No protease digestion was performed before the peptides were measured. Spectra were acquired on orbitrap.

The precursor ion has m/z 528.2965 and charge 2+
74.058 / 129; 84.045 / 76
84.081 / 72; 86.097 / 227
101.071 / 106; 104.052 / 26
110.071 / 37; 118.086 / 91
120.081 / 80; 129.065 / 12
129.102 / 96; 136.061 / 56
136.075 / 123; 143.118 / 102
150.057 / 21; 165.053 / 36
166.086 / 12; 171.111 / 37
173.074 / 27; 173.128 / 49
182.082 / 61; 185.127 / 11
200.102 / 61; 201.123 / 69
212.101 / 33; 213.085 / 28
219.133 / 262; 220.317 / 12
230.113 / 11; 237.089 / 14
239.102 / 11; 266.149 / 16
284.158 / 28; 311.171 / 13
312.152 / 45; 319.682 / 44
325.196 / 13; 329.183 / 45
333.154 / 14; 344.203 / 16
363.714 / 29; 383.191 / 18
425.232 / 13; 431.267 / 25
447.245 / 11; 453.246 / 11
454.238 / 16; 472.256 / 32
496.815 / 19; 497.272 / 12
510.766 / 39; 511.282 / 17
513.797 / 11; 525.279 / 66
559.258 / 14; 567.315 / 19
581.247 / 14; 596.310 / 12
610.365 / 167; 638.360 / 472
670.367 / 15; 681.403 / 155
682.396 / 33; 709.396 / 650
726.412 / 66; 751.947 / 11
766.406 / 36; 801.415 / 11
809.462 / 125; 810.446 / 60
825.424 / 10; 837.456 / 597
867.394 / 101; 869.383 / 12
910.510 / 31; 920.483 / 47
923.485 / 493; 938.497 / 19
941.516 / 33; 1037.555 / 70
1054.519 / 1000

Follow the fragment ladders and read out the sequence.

Precursor m/z 528.2965 at 2+ works out to 1054.578 Da neutral mass.

From a start of one proton (1.007), the b ions read from the N-terminal end:
b 325.196: +324.189 = a stretch that the mass alone does not identify
b 454.238: +129.042 = E
b 525.279: +71.041 = A
b 638.360: +113.081 = L/I
b 709.396: +71.036 = A
b 837.456: +128.060 = Q
b 938.497: +101.041 = T
Remaining mass between the last b ion and MH+ - H2O: 99.08 = V

These steps get as far as [gap 324.189]EALAQTV, leaving the gaps open. Each L may be isoleucine.

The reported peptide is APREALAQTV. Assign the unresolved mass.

- APR: calculated 324.191, observed 324.189
Its calculated mass is 1054.577 Da, and the precursor gives 1054.578.

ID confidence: very strong
Fragment ions: 84.045 is imm. E-H2O, 86.097 is imm. L/I, 101.071 is imm. Q, 118.086 is y(1), 201.123 is y(2)-H2O, 219.133 is y(2), 311.171 is b(6)-NH3 2+, 319.682 is b(6) 2+, 325.196 is b(3), 329.183 is y(3)-H2O, 454.238 is b(4), 525.279 is b(5), 610.365 is a(6), 638.360 is b(6), 681.403 is a(7), 709.396 is b(7), 809.462 is a(8), 837.456 is b(8), 910.510 is a(9), 920.483 is b(9)-H2O, 938.497 is b(9)